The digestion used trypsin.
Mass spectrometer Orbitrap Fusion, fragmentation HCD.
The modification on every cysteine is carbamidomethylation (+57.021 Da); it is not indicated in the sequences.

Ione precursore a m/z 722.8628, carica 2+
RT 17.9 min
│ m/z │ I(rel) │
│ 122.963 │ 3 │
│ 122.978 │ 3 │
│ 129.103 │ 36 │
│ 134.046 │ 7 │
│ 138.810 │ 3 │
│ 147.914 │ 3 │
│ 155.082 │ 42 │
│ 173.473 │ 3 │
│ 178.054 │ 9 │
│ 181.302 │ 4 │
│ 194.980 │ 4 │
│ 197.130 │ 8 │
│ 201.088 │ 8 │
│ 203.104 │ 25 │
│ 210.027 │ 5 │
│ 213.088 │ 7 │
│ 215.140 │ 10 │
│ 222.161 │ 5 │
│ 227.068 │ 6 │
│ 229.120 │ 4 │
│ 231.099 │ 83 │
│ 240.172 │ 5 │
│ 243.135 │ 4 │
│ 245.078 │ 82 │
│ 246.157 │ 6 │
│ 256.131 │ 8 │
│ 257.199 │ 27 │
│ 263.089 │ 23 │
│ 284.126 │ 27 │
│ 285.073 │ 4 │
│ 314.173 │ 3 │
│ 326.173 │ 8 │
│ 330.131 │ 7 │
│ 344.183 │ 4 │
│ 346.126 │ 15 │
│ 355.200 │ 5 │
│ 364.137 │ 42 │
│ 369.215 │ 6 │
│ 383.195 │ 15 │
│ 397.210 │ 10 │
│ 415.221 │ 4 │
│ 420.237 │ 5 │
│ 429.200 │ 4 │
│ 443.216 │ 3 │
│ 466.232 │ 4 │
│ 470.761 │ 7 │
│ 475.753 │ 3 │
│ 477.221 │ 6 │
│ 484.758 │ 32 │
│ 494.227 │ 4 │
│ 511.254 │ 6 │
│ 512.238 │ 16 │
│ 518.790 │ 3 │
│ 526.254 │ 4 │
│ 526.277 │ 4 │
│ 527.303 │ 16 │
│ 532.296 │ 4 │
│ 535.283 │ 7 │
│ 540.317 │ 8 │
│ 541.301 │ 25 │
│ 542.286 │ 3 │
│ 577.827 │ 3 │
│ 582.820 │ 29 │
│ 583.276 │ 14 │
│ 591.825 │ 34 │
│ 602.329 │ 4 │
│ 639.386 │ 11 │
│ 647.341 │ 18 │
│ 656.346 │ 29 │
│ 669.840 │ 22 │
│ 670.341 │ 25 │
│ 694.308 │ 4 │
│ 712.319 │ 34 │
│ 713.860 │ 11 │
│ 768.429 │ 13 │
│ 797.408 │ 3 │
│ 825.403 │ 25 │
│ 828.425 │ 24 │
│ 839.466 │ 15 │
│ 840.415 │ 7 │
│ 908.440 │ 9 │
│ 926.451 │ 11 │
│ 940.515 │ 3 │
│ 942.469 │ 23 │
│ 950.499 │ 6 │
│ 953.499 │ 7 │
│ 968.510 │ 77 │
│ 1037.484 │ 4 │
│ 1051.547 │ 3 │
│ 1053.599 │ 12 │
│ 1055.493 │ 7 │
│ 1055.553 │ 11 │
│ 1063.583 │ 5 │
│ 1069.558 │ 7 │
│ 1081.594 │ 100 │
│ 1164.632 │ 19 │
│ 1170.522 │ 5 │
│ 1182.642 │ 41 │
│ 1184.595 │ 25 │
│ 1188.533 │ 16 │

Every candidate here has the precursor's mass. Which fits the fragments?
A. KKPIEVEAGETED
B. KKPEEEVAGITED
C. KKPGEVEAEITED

KKPGEVEAEITED, labeled C. Totals of matched b and y ions: 10 for A, 13 for B and 18 for C.

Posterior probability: 99%
Assigned peaks:
134.046 y1
263.089 y2
364.137 y3
477.221 y4
1188.533 y11
257.199 b2
540.317 b5
639.386 b6
768.429 b7
839.466 b8
420.237 b8^2+
968.510 b9
484.758 b9^2+
1081.594 b10
541.301 b10^2+
1182.642 b11
591.825 b11^2+
656.346 b12^2+
245.078 y2-H2O
346.126 y3-H2O
1170.522 y11-H2O
240.172 b2-NH3
950.499 b9-H2O
475.753 b9-H2O^2+
1063.583 b10-H2O
532.296 b10-H2O^2+
1164.632 b11-H2O
582.820 b11-H2O^2+
647.341 b12-H2O^2+
940.515 a9
1053.599 a10
713.860 p-H2O^2+
155.082 PG internal
197.130 IT-H2O internal
201.088 EA internal
203.104 TE-CO internal
213.088 TE-H2O internal
215.140 IT internal
229.120 EV internal
231.099 TE internal
243.135 EI internal
284.126 PGE internal
314.173 AEI internal
326.173 EIT-H2O internal
330.131 EAE internal
344.183 EIT internal
383.195 PGEV internal
415.221 AEIT internal
429.200 EVEA internal
443.216 EAEI internal
512.238 PGEVE internal
583.276 PGEVEA internal